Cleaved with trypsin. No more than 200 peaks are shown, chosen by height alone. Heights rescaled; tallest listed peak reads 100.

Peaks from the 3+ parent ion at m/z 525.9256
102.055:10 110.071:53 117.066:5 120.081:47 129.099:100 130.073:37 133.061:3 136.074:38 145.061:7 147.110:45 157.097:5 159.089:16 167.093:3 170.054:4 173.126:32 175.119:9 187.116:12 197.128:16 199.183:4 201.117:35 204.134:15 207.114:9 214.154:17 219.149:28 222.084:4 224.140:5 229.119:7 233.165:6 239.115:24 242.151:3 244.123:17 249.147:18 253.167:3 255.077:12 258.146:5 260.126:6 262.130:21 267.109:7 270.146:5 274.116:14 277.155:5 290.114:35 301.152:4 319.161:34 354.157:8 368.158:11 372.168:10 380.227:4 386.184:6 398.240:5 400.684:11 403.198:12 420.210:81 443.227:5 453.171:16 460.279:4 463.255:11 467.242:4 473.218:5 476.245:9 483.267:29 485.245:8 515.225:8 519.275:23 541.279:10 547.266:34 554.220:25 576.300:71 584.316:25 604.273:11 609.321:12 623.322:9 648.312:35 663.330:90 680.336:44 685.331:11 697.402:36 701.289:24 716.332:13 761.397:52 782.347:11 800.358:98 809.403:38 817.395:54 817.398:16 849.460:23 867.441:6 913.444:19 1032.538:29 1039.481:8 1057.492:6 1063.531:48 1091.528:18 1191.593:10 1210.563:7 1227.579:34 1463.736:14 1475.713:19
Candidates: {"VFTHEADLSGVTGDK": 0.99}
PTMs: none; Theoretical neutral mass: 1574.7577 Da; Share of listed intensity explained: 36%; Precursor neutral mass: 1574.755 Da; Residues whose order the peaks leave open: V1-H4, E5-A6, G13-D14
Ions assigned: 102.055 [Imm-E] | 110.071 [Imm-H] | 120.081 [Imm-F] | 147.110 [y1] | 219.149 [a2] | 301.152 [y3-H2O] | 319.161 [y3] | 368.158 [int. THE] | 386.184 [int. FTH] | 400.684 [b7++] | 420.210 [y4] | 453.171 [int. HEAD] | 467.242 [b4-H2O] | 485.245 [b4] | 515.225 [int. FTHE] | 519.275 [y5] | 576.300 [y6] | 663.330 [y7] | 685.331 [b6] | 782.347 [b7-H2O] | 800.358 [b7] | 913.444 [b8] | 1039.481 [b10-H2O] | 1057.492 [b10] | 1091.528 [y11] | 1210.563 [y12-H2O]
Likely interfering peptide: LSGQKPVDEYLEAK, charge 3, m/z 526.28; its peaks: 258.146 [b3] | 460.279 [y4] | 1063.531 [y9] | 1463.736 [y13]